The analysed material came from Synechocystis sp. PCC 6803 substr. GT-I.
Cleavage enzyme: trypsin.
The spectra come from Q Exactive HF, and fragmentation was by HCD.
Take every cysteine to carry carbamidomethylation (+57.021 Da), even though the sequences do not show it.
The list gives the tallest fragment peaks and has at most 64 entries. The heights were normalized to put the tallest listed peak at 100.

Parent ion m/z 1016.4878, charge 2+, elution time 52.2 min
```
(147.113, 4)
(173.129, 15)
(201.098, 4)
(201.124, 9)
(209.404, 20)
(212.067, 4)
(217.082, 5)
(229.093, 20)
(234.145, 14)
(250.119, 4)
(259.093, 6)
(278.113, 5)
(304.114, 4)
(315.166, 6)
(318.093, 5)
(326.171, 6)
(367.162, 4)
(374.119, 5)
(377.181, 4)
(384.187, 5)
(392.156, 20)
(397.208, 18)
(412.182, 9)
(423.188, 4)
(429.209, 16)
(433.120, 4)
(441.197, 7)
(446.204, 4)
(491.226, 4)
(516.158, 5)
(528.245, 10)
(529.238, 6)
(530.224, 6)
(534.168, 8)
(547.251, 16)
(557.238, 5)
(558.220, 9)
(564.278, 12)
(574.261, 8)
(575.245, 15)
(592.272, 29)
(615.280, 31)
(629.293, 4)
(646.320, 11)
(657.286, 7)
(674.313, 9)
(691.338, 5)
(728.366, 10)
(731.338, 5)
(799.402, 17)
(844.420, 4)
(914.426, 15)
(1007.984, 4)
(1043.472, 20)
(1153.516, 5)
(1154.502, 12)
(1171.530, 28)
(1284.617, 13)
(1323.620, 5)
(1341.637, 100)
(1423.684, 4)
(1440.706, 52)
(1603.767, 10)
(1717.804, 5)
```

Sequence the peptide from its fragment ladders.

Given a precursor m/z of 1016.4878 and a charge of 2+, the neutral mass equals 2030.961 Da.

y ladder (C-terminus first), start = water + proton (19.018):
y1 147.113: +128.095 = K
y2 234.145: +87.032 = S
y3 397.208: +163.063 = Y
y4 528.245: +131.037 = M
y5 615.280: +87.035 = S
y6 728.366: +113.086 = L/I
y7 799.402: +71.036 = A
y8 914.426: +115.024 = D
y9 1043.472: +129.046 = E
y10 1171.530: +128.058 = Q
y11 1284.617: +113.087 = L/I
y12 1341.637: +57.020 = G
y13 1440.706: +99.069 = V
y14 1603.767: +163.061 = Y
y15 1717.804: +114.037 = N
From the final y ion to the whole peptide (MH+): 314.16 = tentatively K + W, order unknown

b ladder from the N-terminus, baseline proton = 1.007:
b2 201.124: +200.117 = tentatively L/I + S, or T + V, order unknown
b3 315.166: +114.042 = N
b4 429.209: +114.043 = N
b5 592.272: +163.063 = Y
b6 691.338: +99.066 = V

What the steps support is {200.117}NNYVGLQEDALSMYSK; they leave the rest open. I and L are not distinguished.

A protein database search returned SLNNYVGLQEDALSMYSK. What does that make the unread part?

SL weighs 200.116, for the gap of 200.117.
The whole peptide comes to 2030.962 Da, against 2030.961 measured.

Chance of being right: 99%
Annotated peaks: 1341.637 y12+ | 1440.706 y13+ | 615.280 y5+ | 592.272 b5+ | 1171.530 y10+ | 1043.472 y9+ | 392.156 int. NNY | 229.093 int. NN | 397.208 y3+ | 799.402 y7+ | 429.209 b4+ | 575.245 b5-NH3+ | 914.426 y8+ | 173.129 a2+ | 234.145 y2+ | 1284.617 y11+ | 564.278 a5+ | 1154.502 y10-NH3+ | 1603.767 y14+ | 728.366 y6+ | 528.245 y4+ | 674.313 b6-NH3+ | 412.182 b4-NH3+ | 201.124 b2+ | 574.261 b5-H2O+ | 315.166 b3+ | 1153.516 y10-H2O+ | 1717.804 y15+ | 1323.620 y12-H2O+ | 278.113 int. NY | 691.338 b6+ | 731.338 b7-NH3+ | 147.113 y1+ | 844.420 b8-NH3+ | 1423.684 y13-NH3+ | 1007.984 parent-NH3++ | 201.098 int. NN-CO | 491.226 int. NNYV | 250.119 int. NY-CO | 377.181 int. NYV